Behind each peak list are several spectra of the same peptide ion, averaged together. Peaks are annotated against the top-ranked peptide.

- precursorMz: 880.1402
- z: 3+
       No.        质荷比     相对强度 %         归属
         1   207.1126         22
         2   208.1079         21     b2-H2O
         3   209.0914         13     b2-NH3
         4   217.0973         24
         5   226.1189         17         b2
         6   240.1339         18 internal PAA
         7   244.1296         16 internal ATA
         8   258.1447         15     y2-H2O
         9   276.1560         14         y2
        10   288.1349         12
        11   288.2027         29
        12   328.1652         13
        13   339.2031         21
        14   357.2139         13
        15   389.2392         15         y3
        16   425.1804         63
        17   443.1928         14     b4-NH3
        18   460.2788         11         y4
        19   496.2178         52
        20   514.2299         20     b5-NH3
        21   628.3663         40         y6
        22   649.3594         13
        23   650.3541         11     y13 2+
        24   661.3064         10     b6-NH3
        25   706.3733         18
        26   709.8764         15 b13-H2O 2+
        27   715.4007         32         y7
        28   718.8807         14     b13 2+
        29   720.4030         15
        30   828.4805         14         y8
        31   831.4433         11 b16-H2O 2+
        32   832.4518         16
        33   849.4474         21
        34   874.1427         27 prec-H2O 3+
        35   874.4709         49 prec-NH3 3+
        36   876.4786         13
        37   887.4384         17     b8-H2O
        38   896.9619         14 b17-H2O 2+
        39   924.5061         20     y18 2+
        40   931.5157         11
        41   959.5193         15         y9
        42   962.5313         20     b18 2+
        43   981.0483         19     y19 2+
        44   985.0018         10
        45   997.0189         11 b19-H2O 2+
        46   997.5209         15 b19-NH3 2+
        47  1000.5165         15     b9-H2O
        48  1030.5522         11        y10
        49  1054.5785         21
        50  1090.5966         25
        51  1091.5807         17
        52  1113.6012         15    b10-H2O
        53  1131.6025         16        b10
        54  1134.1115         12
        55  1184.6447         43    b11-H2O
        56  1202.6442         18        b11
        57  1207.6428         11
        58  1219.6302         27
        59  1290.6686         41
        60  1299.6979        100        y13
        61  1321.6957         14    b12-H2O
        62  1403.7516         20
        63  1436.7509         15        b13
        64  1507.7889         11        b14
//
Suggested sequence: QPFSAFINILAHPATAMISPAALEK (0.99)
Modifications: none
Molecular formula: C122H192N30O33S
Calculated mass: 2637.3989 Da
Bonds covered: 16 of 24
Protein match: Glutathione-binding protein GsiB (gsiB, P75797)

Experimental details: The sample material stems from Escherichia coli. Spectra were acquired by HCD fragmentation.